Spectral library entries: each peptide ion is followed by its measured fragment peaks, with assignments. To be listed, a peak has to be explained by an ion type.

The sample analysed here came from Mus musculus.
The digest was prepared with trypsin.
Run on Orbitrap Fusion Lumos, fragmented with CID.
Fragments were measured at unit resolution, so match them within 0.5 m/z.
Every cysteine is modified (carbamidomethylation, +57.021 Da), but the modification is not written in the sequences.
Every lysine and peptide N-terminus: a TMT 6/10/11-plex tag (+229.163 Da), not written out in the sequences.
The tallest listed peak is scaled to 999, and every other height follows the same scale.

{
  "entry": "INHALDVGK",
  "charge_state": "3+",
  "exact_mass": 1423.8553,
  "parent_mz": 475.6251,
  "peaks": [[297.75, 383, "b3++"], [333.26, 582, "b4++"], [376.30, 158, "y1"], [389.80, 311, "b5++"], [433.43, 752, "y2"], [434.33, 58, "y2 isotope"], [447.35, 999, "b6++"], [469.62, 89, "precursor-H2O+++"], [496.88, 233, "b7++"], [525.41, 80, "b8++"], [532.34, 232, "y3"], [533.29, 55, "y3 isotope"], [594.30, 74, "b3"], [647.38, 313, "y4"], [648.30, 87, "y4 isotope"], [665.40, 44, "b4"], [760.39, 177, "y5"]]
}
Match confidence: very strong, 99%